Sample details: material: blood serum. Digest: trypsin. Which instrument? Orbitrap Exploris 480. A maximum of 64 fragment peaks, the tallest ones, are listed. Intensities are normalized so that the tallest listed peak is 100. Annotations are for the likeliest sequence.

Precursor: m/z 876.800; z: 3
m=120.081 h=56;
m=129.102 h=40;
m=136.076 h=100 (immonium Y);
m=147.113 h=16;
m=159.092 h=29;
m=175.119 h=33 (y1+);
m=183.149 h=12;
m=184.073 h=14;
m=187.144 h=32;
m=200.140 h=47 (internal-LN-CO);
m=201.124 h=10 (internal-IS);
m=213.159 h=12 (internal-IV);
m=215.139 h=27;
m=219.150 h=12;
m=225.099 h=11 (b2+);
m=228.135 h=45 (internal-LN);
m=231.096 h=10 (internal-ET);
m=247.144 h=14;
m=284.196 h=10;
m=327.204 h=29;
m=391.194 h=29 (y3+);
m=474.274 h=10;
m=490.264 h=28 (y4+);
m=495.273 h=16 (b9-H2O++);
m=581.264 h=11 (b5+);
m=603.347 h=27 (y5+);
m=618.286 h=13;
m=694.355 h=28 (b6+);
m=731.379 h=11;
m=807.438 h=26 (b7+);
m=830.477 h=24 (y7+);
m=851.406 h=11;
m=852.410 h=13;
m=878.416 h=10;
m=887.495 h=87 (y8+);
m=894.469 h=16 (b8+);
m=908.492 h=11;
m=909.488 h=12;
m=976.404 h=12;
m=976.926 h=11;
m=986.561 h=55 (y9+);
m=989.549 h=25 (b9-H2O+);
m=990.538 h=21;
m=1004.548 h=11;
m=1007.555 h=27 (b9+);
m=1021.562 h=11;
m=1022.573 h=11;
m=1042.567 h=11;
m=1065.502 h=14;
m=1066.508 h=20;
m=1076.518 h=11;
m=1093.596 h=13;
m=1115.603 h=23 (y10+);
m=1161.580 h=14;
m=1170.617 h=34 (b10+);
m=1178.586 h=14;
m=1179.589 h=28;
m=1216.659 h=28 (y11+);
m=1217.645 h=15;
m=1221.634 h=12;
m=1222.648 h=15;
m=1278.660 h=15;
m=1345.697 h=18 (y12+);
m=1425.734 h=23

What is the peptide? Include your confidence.
- SHLNEIISLYLETEVGNIIVSER: 99%

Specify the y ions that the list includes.
y1, y3, y4, y5, y7, y8, y9, y10, y11 and y12.

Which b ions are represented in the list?
b2, b5, b6, b7, b8, b9 and b10.

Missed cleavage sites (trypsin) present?
The peptide contains none.